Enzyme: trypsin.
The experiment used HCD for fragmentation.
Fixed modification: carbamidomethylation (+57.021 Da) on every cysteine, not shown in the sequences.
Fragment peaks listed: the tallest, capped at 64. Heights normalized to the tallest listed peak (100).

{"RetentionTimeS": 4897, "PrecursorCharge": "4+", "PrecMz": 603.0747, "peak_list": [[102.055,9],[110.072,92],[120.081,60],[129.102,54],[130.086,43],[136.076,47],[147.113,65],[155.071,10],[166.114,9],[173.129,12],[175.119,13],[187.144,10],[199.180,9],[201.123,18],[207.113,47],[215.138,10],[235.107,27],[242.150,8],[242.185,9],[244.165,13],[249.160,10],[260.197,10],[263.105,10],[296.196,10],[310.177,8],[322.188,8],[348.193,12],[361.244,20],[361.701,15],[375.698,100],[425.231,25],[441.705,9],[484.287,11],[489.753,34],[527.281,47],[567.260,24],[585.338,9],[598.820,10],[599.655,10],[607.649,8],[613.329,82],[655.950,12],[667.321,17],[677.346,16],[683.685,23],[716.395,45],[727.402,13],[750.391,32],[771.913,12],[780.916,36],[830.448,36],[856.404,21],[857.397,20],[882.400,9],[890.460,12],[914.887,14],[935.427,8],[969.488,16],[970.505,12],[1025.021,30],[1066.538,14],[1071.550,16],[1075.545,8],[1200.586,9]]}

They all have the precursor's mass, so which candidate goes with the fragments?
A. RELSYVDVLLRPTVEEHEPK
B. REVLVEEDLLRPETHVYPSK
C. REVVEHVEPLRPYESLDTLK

REVVEHVEPLRPYESLDTLK, option C. Looking at matched b and y ions, we get 2 for A, 2 for B and 17 for C.

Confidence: near certain, 99%
Interpreted peaks:
147.11,y1
260.20,y2
361.24,y3
716.40,y12 2+
780.92,y13 2+
830.45,y14 2+
599.66,y15 3+
484.29,b4
613.33,b5
750.39,b6
375.70,b6 2+
425.23,b7 2+
489.75,b8 2+
1075.55,b9
607.65,b15 3+
1025.02,b17 2+
683.69,b17 3+
129.10,y1-H2O
130.09,y1-NH3
242.19,y2-H2O
771.91,y13-H2O 2+
890.46,y15-NH3 2+
1066.54,b18-H2O 2+
585.34,a5
598.82,precursor-NH3 4+
173.13,int SL-CO
187.14,int TL-CO
201.12,int SL
215.14,int TL
102.06,imm(E)
110.07,imm(H)
136.08,imm(Y)